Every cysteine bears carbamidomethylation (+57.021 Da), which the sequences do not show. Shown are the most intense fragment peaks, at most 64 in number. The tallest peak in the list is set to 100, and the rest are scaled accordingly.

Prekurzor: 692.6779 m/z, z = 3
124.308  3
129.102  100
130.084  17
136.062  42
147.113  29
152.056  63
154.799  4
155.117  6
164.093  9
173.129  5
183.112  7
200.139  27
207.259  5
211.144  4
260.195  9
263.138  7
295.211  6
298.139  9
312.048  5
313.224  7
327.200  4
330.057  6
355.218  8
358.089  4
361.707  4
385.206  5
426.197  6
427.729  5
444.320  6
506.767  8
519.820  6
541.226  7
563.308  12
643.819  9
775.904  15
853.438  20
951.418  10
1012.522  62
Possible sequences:
* AKLDS[+79.9663]LQDIGMDHQALLK	99%
PTMs: phosphorylation on S5
Molecular formula: C86H147N24O31PS
Calculated mass: 2075.0122 Da
Precursor error: -0.2 ppm
Share of listed intensity explained: 61%
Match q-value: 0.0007
Protein match: Nucleobindin-2 (NUCB2, P80303)
Species: Homo sapiens
Measured neutral mass: 2075.012 Da
Order not fixed by the main ion series: A1-K2, D4-D8, G10-D12, H13-Q14, A15-L16
Peak identities: y1+ 147.113; y2+ 260.195; y4+ 444.320; y6++ 355.218; y9+ 1012.522; y9++ 506.767; y10++ 563.308; b2+ 200.139; b3+ 313.224; b8+ 951.418; y1-H2O+ 129.102; y1-NH3+ 130.084; y14-H3PO4++ 775.904; b2-NH3+ 183.112; b3-H2O+ 295.211; b8-H3PO4+ 853.438

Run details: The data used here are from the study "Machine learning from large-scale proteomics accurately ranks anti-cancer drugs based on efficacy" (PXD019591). Organism(s): Homo sapiens. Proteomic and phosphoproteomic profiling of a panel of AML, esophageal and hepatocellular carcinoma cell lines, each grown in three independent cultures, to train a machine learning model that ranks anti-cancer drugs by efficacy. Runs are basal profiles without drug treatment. Sample details: material: cancer cell line. The proteins underwent trypsin digestion. Acquired on Q Exactive Plus.